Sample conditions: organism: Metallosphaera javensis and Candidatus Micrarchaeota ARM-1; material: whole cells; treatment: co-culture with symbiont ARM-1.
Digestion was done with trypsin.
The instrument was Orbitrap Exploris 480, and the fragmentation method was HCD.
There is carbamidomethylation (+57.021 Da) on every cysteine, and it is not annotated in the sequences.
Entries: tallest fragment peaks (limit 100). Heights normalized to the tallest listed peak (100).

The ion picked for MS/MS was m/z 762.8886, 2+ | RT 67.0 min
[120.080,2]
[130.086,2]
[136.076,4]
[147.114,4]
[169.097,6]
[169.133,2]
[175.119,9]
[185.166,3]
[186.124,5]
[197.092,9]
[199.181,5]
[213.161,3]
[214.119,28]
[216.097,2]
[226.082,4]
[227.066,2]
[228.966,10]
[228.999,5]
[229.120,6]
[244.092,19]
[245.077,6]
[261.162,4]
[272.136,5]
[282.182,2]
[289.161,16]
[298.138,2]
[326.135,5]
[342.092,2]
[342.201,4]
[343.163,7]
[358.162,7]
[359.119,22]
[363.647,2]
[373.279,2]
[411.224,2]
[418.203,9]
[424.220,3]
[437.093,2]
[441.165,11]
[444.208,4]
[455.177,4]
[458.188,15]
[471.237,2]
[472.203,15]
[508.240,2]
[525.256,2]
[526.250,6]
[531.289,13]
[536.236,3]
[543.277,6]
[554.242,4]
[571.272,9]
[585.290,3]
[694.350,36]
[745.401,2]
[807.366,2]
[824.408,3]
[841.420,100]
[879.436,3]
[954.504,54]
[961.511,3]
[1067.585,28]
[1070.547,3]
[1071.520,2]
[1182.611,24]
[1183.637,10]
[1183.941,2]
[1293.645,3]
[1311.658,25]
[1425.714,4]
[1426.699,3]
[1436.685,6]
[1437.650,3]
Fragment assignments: immonium F 120.080, immonium Y 136.076, y1 175.119, a2 186.124, b2-NH3 197.092, b2 214.119, int NE-CO 216.097, int NE-H2O 226.082, int ED-H2O 227.066, int DL 229.120, int NE 244.092, int ED 245.077, int IF 261.162, y2-NH3 272.136, y2 289.161, b3-NH3 326.135, int DLI 342.201, b3 343.163, int EDL 358.162, int NED 359.119, y3 418.203, int IFY 424.220, b4-NH3 441.165, b4 458.188, int NEDL 472.203, y4 531.289, a5 543.277, b5-NH3 554.242, b5 571.272, y5 694.350, y6 841.420, y7 954.504, y8 1067.585, y9 1182.611, y10-H2O 1293.645, y10 1311.658, y11 1425.714
Suggested sequence: VNEDLIFYLENR, near certain, 99%
Chemical formula: C69H105N17O22 | Mass error: +0.4 ppm | Matched intensity: 81% | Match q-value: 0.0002 | Neutral mass: 1523.763 Da | Residues whose order the peaks leave open: none